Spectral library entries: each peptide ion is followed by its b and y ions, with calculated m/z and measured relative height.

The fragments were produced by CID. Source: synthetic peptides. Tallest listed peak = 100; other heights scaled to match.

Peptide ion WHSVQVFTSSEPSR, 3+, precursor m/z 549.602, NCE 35
175.119	2	y1
288.143	2	y5²⁺
324.146	5	b2
331.659	5	y6²⁺
359.204	68	y3
369.190	5	b6²⁺
382.183	16	y7²⁺
411.178	2	b3
442.724	52	b7²⁺
455.717	16	y8²⁺
488.246	34	y4
493.248	43	b8²⁺
505.251	7	y9²⁺
536.764	39	b9²⁺
575.278	39	y5
580.280	23	b10²⁺
638.305	7	b5
644.801	100	b11²⁺
662.310	39	y6
693.328	2	b12²⁺
737.373	14	b6
763.358	34	y7
884.441	11	b7
910.427	5	y8
985.489	5	b8

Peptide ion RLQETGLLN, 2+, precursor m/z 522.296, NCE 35
246.145	27	y2
270.192	4	b2
359.229	3	y3
398.251	8	b3
399.727	14	b7²⁺
416.250	8	y4
456.269	53	b8²⁺
517.298	1	y5
527.294	2	b4
628.341	9	b5
646.341	7	y6
685.363	6	b6
774.399	6	y7
798.447	65	b7
911.531	100	b8

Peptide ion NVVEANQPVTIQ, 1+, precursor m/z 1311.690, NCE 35
513.267	2	b5
557.329	23	y5
627.310	1	b6
685.388	3	y6
755.368	20	b7
799.431	6	y7
852.421	4	b8
870.468	4	y8
951.489	29	b9
999.511	6	y9
1052.537	15	b10
1098.579	6	y10
1165.621	100	b11
1197.647	2	y11

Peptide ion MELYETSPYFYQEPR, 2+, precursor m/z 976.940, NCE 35
374.174	5	b3
401.214	5	y3
529.273	8	y4
537.238	4	b4
666.280	7	b5
692.336	26	y5
767.328	11	b6
790.357	6	y12²⁺
839.405	13	y6
846.899	11	y13²⁺
854.360	18	b7
1002.468	3	y7
1099.521	100	y8
1114.476	5	b9
1186.553	43	y9
1261.545	9	b10
1287.600	32	y10
1416.643	17	y11
1424.608	5	b11
1552.667	6	b12
1579.706	6	y12
1681.709	10	b13